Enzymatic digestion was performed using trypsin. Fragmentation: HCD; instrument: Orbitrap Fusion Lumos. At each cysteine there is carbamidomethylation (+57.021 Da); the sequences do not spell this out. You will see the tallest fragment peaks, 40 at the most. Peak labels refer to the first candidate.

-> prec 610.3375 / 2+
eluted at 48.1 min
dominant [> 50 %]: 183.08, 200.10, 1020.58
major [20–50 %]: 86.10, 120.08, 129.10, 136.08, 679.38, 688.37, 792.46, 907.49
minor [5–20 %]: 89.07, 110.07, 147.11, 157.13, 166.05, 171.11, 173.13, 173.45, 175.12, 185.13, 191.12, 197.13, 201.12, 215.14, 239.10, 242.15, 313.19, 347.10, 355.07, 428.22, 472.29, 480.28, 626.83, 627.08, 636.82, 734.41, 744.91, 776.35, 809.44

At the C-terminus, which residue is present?
Lysine (K).

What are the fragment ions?
147.11 y1 +K, 480.28 y4 +YGI, 679.38 y6 +AQ, 792.46 y7 +L, 907.49 y8 +D, 1020.58 y9 +I, 200.10 b2 +AQ, 313.19 b3 +I, 428.22 b4 +D, 129.10 y1-H2O, 183.08 b2-NH3, 157.13 int LA-CO, 171.11 int GI, 185.13 int LA, 242.15 int QI, 86.10 L/I immonium, 136.08 Y immonium

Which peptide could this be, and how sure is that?
AQIDLAQYGIK
Confidence in the match: 0.99
Other contenders: -

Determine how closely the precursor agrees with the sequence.
We calculate m/z 610.3377, so the error is -0.3 ppm.

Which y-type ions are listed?
y1, y4, y6, y7, y8 and y9.